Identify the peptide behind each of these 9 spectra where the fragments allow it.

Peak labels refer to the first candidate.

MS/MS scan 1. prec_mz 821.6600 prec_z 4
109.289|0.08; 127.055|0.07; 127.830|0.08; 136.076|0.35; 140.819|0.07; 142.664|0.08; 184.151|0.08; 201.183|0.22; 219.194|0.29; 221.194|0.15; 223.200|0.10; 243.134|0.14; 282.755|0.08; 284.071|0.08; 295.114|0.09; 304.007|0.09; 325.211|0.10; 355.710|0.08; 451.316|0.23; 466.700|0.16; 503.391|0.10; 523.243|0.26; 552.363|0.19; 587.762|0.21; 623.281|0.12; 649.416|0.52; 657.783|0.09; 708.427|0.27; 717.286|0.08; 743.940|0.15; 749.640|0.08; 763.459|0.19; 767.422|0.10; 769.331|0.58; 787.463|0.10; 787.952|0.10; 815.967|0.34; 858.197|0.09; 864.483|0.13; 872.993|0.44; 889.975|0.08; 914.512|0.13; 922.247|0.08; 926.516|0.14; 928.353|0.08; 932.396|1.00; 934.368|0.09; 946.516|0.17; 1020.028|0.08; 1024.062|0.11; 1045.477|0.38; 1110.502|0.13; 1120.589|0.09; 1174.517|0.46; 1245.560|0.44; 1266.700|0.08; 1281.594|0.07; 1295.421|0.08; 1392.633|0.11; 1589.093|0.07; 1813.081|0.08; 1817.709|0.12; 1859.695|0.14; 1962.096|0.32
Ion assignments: Y immonium 136.076 | internal IE 243.134 | internal FM[Oxidation] 295.114 | y3(2+) 325.211 | y1 451.316 | y2 552.363 | y3 649.416 | y7(2+) 708.427 | y8(2+) 743.940 | y4 763.459 | internal GK[iTRAQ8plex]YN 767.422 | b4 769.331 | y9(2+) 787.463 | y9(2+)+i 787.952 | y10(2+) 815.967 | y11-NH3(2+) 864.483 | y11(2+) 872.993 | y12-CH4SO(2+) 914.512 | y5 926.516 | b5 932.396 | y12(2+) 946.516 | y13(2+) 1020.028 | b6 1045.477 | b7 1174.517 | b8 1245.560 | b9 1392.633
Proposed peptides:
#1 [iTRAQ8plex]-DM[Oxidation]SDYIEAFM[Oxidation]NGSAGK[iTRAQ8plex]YNPTK[iTRAQ8plex] (confidence 0.99)

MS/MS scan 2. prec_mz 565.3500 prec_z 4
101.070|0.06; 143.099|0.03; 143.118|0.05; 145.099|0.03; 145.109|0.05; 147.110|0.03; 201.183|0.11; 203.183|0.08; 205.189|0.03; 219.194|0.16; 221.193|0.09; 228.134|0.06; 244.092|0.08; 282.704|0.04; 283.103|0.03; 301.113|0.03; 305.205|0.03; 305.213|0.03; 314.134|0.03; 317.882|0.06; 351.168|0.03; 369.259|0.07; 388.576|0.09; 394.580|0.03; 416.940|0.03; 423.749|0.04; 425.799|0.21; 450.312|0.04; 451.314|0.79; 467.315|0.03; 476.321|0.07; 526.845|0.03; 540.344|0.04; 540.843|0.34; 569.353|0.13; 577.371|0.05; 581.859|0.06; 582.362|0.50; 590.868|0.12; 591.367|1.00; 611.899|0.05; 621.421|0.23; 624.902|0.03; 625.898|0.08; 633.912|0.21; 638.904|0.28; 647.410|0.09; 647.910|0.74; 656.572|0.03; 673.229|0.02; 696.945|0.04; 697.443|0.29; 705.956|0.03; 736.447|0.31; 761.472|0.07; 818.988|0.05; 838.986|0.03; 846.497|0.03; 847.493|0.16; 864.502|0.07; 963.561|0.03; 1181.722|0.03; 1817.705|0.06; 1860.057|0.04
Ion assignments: Q immonium 101.070 | internal VQ 228.134 | internal QD 244.092 | y2(2+) 282.704 | internal QDG 301.113 | cleaved tag 305.213 | b1(2+) 369.259 | y5-H2O(2+) 423.749 | b2(2+) 425.799 | y1 451.314 | b3-H2O(2+) 467.315 | b3(2+) 476.321 | b4(2+) 540.843 | b5-H2O(2+) 582.362 | b5(2+) 591.367 | y3 621.421 | b6-H2O(2+) 638.904 | b6(2+) 647.910 | b7(2+) 697.443 | y4 736.447 | b8(2+) 761.472 | b9(2+) 818.988 | b10-NH3(2+) 838.986 | y5-H2O 846.497 | b10(2+) 847.493 | y5 864.502 | y6 963.561 | b5 1181.722
Proposed peptides:
#1 [iTRAQ8plex]-K[iTRAQ8plex]ITETIVQDGLK[iTRAQ8plex] picked at isotope +1 (confidence 0.99)

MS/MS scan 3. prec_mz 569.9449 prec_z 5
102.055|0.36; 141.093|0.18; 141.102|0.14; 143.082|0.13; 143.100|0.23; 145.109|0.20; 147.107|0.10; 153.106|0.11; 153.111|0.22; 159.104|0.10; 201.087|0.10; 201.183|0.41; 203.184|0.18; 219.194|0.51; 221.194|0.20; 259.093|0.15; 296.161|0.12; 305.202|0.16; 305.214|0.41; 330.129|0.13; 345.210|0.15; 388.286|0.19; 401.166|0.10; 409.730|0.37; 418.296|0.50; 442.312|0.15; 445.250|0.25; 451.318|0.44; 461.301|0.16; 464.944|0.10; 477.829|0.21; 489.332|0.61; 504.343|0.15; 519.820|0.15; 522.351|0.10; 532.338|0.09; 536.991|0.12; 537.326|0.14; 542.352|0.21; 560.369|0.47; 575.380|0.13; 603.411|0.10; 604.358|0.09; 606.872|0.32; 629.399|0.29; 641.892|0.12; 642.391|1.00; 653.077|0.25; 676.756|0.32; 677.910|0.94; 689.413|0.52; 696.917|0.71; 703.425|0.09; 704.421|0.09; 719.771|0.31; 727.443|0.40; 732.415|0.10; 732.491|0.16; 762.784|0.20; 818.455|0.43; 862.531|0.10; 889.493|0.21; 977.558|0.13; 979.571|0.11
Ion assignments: E immonium 102.055 | internal AA 143.082 | internal AE 201.087 | internal EE 259.093 | cleaved tag 305.214 | internal AEE 330.129 | internal AAEE 401.166 | b1 418.296 | y2(2+) 442.312 | y1 451.318 | y3(2+) 477.829 | b2 489.332 | internal AK[iTRAQ8plex] 504.343 | y4(2+) 542.352 | b3 560.369 | internal AAK[iTRAQ8plex] 575.380 | internal AK[iTRAQ8plex]V 603.411 | y5(2+) 606.872 | y9(3+) 629.399 | y6(2+) 642.391 | y10(3+) 653.077 | y11(3+) 676.756 | y7(2+) 677.910 | b4 689.413 | b8(2+) 696.917 | internal EAAK[iTRAQ8plex] 704.421 | y12(3+) 719.771 | y8(2+) 727.443 | y13(3+) 762.784 | b5 818.455 | b6 889.493
Proposed peptides:
#1 [iTRAQ8plex]-IAAEEAAK[iTRAQ8plex]VAAEEAK[iTRAQ8plex]K[iTRAQ8plex] (confidence 0.99)

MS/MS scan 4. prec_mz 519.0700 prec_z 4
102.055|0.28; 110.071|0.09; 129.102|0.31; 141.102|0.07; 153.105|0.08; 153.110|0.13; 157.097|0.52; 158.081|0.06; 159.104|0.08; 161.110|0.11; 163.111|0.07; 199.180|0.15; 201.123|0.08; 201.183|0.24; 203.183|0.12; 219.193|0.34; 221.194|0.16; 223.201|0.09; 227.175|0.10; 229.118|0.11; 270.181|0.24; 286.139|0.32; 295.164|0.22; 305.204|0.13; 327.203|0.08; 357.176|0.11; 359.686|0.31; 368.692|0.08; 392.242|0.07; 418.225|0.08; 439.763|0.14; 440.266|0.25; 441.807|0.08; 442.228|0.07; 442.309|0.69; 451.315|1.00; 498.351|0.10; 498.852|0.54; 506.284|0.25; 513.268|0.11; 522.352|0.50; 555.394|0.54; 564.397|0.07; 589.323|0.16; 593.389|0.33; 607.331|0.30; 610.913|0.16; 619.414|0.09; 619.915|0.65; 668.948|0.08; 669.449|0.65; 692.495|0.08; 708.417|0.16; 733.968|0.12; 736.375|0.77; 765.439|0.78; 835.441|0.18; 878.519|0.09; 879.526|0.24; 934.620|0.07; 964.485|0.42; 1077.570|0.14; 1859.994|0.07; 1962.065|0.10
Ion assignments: E immonium 102.055 | internal LL-CO 199.180 | internal EV-CO 201.123 | internal LL 227.175 | internal EV 229.118 | b1 392.242 | y2(2+) 442.309 | y1 451.315 | y3(2+) 498.852 | b2 506.284 | y4(2+) 555.394 | b3-H2O 589.323 | b3 607.331 | y5-H2O(2+) 610.913 | y5(2+) 619.915 | y6(2+) 669.449 | y7(2+) 733.968 | b4 736.375 | b5 835.441 | b6 964.485 | b7 1077.570
Proposed peptides:
#1 [iTRAQ8plex]-SNTEVELLK[iTRAQ8plex]K[iTRAQ8plex] (confidence 0.99)

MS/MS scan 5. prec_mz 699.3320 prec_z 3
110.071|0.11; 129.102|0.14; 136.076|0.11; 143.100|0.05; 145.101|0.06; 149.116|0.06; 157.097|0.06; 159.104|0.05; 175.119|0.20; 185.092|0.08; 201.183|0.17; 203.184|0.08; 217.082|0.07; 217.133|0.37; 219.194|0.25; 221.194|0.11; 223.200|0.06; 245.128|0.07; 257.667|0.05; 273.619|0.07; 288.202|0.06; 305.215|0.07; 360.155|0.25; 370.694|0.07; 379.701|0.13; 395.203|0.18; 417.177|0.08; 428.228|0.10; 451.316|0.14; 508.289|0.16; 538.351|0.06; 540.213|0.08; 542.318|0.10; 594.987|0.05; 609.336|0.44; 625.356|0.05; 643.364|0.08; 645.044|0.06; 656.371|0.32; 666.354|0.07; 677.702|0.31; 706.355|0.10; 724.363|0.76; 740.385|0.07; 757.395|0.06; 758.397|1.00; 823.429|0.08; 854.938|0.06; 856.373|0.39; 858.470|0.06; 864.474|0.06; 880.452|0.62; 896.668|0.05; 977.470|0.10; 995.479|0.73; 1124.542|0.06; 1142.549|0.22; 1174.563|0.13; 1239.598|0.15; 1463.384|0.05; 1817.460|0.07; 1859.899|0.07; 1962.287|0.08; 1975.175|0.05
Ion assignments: nothing assigned
Proposed peptides: not identified

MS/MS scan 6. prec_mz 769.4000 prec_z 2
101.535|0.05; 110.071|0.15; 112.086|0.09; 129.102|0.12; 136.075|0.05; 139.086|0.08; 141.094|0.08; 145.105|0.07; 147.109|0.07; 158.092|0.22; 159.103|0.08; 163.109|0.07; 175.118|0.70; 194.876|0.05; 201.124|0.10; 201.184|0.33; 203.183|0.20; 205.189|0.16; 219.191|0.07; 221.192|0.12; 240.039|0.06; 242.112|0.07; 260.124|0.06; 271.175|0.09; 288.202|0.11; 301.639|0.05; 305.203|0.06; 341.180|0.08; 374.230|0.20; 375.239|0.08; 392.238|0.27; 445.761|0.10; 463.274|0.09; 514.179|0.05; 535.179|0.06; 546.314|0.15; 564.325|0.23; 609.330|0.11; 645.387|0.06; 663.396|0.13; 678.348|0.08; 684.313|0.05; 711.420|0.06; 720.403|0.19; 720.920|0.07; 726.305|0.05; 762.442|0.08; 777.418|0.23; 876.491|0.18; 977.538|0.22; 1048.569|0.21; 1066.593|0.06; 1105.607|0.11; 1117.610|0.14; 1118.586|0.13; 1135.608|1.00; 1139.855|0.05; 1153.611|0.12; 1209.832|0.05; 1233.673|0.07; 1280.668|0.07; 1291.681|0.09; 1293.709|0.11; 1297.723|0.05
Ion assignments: R-NH3 immonium 112.086 | y1-NH3 158.092 | y1 175.118 | internal TV 201.124 | y2-NH3 271.175 | y2 288.202 | y3 375.239 | b1 392.238 | b2 463.274 | b3-H2O 546.314 | b3 564.325 | y5 609.330 | b4-H2O 645.387 | b4 663.396 | y6-H3PO4 678.348 | p-H3PO4(2+) 720.403 | b5 762.442 | y7-H3PO4 777.418 | y8-H3PO4 876.491 | y9-H3PO4 977.538 | y10-H3PO4 1048.569
Proposed peptides:
#1 [iTRAQ8plex]-SATVVS[Phospho]SFSLR (confidence 0.90)
#2 [iTRAQ8plex]-SATVVSS[Phospho]FSLR (confidence 0.10)
Same sequence; the site is what is uncertain.

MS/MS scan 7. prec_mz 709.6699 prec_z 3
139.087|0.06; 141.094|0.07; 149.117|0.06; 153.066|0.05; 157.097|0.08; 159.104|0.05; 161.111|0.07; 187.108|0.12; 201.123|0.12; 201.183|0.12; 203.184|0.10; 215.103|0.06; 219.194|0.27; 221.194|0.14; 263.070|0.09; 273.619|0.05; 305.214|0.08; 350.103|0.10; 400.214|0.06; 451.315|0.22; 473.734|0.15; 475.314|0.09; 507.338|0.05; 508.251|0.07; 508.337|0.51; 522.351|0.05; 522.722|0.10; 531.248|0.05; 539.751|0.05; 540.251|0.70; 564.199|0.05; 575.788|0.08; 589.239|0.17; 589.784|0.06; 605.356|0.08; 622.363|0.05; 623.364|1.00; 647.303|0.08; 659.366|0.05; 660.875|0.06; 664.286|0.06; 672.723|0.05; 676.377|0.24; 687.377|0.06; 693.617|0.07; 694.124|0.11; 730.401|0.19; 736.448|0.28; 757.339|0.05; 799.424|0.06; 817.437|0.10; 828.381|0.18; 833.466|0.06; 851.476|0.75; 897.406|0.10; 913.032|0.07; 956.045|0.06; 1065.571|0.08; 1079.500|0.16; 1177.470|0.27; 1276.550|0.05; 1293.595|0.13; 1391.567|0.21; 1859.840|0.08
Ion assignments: internal DV-CO 187.108 | internal DV 215.103 | internal M[Oxidation]D 263.070 | cleaved tag 305.214 | internal SM[Oxidation]D 350.103 | y1 451.315 | b2 475.314 | y2 508.337 | y3-H2O 605.356 | y3 623.364 | b4-H3PO4 659.366 | b5-H3PO4 730.401 | y4 736.448 | b4 757.339 | b6-H3PO4 817.437 | b5 828.381 | y5-H2O 833.466 | y5 851.476 | b6-H2O 897.406 | y7 1065.571 | b8-H3PO4 1079.500 | b8 1177.470 | b9 1276.550 | b10-H3PO4 1293.595 | b10 1391.567
Proposed peptides:
#1 [iTRAQ8plex]-GLS[Phospho]DASM[Oxidation]DVDIDGK[iTRAQ8plex] (confidence 0.99)

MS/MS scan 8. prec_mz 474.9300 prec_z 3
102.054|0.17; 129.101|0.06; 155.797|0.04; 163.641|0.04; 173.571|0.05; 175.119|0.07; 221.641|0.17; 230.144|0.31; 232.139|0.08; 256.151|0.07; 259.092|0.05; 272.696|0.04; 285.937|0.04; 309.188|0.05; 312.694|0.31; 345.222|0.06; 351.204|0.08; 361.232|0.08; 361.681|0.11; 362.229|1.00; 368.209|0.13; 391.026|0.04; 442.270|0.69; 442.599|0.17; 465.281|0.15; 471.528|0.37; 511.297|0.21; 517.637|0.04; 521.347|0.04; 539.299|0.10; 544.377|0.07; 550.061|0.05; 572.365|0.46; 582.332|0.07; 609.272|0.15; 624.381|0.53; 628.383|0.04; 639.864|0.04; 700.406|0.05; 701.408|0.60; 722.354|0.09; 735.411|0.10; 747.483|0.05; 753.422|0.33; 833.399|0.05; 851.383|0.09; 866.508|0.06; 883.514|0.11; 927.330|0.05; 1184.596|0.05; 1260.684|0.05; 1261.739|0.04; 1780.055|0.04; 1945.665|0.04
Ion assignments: y1 175.119 | y4(2+) 221.641 | y2 232.139 | y5-H3PO4(2+) 256.151 | y6-H3PO4(2+) 312.694 | y3 345.222 | y6(2+) 361.681 | b1 362.229 | y4 442.270 | y5-H3PO4 511.297 | a3 544.377 | b3 572.365 | y5 609.272 | y6-H3PO4 624.381 | b4 701.408 | y6 722.354 | y7-H3PO4 753.422 | y8-H3PO4 866.508 | b6-H3PO4 883.514
Proposed peptides:
#1 [iTRAQ8plex]-GPLQ[Deamidated]LS[Phospho]PLGR (confidence 0.90)

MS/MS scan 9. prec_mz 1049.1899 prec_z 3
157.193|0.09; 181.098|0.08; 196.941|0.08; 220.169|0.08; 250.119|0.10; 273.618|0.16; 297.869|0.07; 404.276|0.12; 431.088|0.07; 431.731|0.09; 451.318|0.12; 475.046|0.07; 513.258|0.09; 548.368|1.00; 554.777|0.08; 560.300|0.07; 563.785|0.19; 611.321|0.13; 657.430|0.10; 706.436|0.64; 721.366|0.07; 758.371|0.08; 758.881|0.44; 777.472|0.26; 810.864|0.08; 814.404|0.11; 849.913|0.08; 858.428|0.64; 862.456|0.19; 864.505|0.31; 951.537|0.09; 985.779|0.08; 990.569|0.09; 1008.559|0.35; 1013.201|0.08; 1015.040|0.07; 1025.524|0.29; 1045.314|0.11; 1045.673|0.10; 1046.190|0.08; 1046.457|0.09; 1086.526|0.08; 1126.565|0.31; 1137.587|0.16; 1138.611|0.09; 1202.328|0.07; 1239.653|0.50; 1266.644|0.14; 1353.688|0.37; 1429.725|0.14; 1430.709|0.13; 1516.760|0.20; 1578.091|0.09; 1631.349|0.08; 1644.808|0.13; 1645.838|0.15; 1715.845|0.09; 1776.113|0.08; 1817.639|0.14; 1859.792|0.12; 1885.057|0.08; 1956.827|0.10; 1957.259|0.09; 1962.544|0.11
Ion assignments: b1 404.276 | y1 451.318 | y2 548.368 | y9-H2O(2+) 560.300 | y4 706.436 | y5 777.472 | b5 862.456 | y6 864.505 | y7 951.537 | y8 1008.559 | b6 1025.524 | b7 1126.565 | y9 1137.587 | b8 1239.653 | y10 1266.644 | b9 1353.688 | b10 1516.760 | b11 1644.808 | b11+i 1645.838 | b12 1715.845
Proposed peptides:
#1 [iTRAQ8plex]-VSENQYTINYQAYEEGSSAGTPK[iTRAQ8plex] picked at isotope +1 (confidence 0.99)

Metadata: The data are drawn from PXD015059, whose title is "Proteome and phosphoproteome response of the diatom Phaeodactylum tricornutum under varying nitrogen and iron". Sample source (organism): Phaeodactylum tricornutum. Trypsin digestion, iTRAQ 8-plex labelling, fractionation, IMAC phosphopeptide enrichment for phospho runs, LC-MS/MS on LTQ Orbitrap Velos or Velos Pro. Which instrument? LTQ Orbitrap Velos.